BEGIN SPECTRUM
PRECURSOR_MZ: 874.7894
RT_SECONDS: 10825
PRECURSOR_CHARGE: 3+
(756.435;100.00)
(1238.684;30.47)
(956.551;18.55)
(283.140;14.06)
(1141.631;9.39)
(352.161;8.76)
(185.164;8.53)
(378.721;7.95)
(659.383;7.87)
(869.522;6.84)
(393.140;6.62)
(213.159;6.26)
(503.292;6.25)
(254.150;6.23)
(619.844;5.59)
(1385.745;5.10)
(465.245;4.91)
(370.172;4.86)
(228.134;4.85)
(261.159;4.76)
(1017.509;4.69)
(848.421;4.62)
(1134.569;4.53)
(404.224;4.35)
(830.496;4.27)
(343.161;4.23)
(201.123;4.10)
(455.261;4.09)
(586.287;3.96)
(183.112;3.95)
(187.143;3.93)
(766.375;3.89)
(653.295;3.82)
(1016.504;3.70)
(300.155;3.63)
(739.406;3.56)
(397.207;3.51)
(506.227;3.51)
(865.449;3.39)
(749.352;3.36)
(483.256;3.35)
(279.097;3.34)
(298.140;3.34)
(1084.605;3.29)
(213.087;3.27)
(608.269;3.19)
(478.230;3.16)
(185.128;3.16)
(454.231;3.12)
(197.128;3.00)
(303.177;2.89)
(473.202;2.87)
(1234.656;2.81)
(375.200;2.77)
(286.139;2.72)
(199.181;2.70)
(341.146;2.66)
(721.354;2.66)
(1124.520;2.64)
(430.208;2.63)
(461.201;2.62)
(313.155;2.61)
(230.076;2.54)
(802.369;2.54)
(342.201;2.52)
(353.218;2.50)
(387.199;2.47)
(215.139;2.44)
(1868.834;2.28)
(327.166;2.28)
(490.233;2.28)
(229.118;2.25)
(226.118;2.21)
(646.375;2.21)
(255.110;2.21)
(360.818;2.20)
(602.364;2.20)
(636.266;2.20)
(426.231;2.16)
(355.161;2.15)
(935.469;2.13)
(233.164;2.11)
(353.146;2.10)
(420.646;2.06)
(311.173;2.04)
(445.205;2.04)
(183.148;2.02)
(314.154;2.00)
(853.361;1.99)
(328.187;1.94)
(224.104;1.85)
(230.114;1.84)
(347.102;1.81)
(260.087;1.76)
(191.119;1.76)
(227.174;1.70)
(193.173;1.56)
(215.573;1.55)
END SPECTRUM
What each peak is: 183.112 internal-SI-H2O | 185.164 internal-LV-CO | 201.123 internal-SI | 213.159 internal-LV | 228.134 internal-NL | 230.076 internal-DN | 230.114 internal-TGA | 233.164 internal-LF-CO | 254.150 internal-PGV | 260.087 internal-GDS | 261.159 internal-LF | 279.097 b2 | 283.140 internal-PGQ | 303.177 y3 | 343.161 internal-DNL | 353.218 internal-PGVV | 370.172 internal-PGQS | 375.200 internal-NLF | 378.721 y8^2 | 387.199 y4-NH3 | 393.140 b3 | 404.224 y4 | 426.231 internal-QSLP | 430.208 internal-FPGQ | 478.230 a4 | 483.256 internal-PGQSL | 490.233 internal-DNLF | 503.292 y5 | 506.227 b4 | 602.364 y6 | 619.844 y13^2 | 636.266 b5-NH3 | 653.295 b5 | 659.383 y7 | 739.406 y8-NH3 | 749.352 b6-NH3 | 756.435 y8 | 766.375 b6 | 848.421 b7-NH3 | 865.449 b7 | 869.522 y9 | 956.551 y10 | 1084.605 y11 | 1124.520 b10 | 1141.631 y12 | 1238.684 y13 | 1385.745 y14
First choice: YDNLFLVGDSIFPGQSLPGVVTGAR (confidence 0.99)
Calculated monoisotopic mass: 2621.3490 Da
Explained intensity: 70%
Cleavages seen: 19 of 24
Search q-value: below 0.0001
Observed mass: 2621.346 Da
Stretches of unproven order: Y1-D2, G8-S10, G23-R25

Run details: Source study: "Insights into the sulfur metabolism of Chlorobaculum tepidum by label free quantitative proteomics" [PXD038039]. Organism of origin: Chlorobaculum tepidum TLS. Experimental condition: material: whole cell lysate; time: 20 hours post incubation. Digestion of the proteins employed trypsin. The data were collected using HCD fragmentation.